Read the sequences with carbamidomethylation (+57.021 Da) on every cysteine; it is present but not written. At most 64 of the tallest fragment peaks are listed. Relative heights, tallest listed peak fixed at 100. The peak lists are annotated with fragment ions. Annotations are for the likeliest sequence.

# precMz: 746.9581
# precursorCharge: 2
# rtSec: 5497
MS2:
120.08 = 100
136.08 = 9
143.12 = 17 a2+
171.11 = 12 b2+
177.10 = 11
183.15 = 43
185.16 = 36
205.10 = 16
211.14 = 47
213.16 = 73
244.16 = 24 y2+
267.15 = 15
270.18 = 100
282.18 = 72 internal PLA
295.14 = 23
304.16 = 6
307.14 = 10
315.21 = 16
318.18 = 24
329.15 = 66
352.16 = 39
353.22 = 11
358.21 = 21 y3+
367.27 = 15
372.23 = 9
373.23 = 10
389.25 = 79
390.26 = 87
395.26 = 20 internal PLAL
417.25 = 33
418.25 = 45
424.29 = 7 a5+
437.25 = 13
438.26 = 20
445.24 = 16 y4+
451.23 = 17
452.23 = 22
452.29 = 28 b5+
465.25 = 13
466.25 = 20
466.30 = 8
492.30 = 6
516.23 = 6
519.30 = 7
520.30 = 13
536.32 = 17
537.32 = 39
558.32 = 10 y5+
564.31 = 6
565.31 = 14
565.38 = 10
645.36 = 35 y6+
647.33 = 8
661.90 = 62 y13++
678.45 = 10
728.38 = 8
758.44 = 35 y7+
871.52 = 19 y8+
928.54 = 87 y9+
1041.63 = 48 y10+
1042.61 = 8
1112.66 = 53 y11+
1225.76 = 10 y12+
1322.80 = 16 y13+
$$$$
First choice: AVPLALGILSISNPK
How sure: very strong
Elemental formula: C69H121N17O19
Intensity explained: 33%
Bond coverage: 12 of 14
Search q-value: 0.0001
Observed mass: 1491.902 Da

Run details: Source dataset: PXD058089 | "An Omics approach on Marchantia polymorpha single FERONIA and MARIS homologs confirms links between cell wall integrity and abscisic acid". Species of origin: Marchantia polymorpha. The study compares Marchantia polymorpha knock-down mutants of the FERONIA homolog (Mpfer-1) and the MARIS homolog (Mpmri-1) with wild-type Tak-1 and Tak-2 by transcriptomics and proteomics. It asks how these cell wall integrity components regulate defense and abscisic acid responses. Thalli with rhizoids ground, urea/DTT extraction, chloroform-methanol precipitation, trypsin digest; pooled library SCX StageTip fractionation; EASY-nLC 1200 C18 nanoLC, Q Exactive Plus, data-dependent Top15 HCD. Proteins were digested with trypsin. The spectra come from Q Exactive Plus, and fragmentation was by HCD.